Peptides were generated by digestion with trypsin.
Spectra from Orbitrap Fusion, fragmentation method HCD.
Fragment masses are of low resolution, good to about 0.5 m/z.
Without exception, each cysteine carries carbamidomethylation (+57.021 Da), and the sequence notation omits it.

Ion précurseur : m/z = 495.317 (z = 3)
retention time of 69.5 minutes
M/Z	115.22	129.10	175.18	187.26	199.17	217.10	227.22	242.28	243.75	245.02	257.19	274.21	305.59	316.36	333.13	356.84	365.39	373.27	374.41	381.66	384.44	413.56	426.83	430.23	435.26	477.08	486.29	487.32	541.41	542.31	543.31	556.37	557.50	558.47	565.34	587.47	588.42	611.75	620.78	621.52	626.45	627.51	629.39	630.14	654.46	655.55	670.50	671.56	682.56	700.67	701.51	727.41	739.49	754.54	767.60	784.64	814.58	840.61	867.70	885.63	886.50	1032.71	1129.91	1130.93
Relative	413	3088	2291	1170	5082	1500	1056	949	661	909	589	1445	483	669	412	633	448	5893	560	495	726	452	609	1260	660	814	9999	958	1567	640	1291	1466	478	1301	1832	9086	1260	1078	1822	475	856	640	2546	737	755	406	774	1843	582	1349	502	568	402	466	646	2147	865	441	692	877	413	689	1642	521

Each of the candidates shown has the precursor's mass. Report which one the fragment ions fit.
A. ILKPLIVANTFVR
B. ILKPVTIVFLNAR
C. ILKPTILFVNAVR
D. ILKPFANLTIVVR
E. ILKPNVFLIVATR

D

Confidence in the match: 99%
Fragment assignments: 486.29 y4; 587.47 y5; 373.27 y3; 199.17 a2; 629.39 y11^2+; 175.18 y1; 784.64 b7; 565.34 y10^2+; 556.37 b10^2+ or y10-H2O^2+; 274.21 y2; 700.67 y6; 588.42 y5 iso1; 187.26 y3^2+; 227.22 b2; 487.32 y4 iso1; 885.63 y8; 814.58 y7; 670.50 b6; 1032.71 y9; 243.75 y4^2+; 257.19 y2-NH3; 682.56 y6-H2O; 374.41 y3 iso1; 701.51 y6 iso1; 886.50 y8 iso1